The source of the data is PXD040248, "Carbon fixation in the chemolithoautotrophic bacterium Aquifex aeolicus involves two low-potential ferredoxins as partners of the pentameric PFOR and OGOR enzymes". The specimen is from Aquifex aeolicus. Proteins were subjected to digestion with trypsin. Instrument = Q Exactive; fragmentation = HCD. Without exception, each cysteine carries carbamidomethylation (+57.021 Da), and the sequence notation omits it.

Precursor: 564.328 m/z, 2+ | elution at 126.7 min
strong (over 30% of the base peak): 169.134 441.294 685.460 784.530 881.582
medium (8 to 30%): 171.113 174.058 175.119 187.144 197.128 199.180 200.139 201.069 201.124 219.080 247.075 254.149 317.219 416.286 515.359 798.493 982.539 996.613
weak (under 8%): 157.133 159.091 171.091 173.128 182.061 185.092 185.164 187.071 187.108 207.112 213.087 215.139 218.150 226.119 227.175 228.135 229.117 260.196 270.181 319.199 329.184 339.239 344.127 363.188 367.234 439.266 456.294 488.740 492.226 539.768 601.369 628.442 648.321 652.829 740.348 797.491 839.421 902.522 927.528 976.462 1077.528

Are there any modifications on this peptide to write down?
None.

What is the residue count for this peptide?
Residues: 11.

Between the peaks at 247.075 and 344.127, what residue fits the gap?
Gap: 97.052 | Match: proline (P) | Residue mass: 97.053

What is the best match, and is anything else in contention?
MDPVGIVVGLK - 0.99

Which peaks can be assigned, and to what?
int(PV-CO): 169.13
int(GI): 171.11
int(DP-CO): 185.09
int(PV): 197.13
int(DP): 213.09
a2: 219.08
b2: 247.08
int(PVG): 254.15
y2: 260.20
int(VGI): 270.18
y3: 317.22
b3: 344.13
int(PVGI): 367.23
y4: 416.29
y9^2: 441.29
y5: 515.36
y6: 628.44
y7: 685.46
y8: 784.53
y9: 881.58
y10: 996.61

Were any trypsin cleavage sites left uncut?
Missed sites: 0.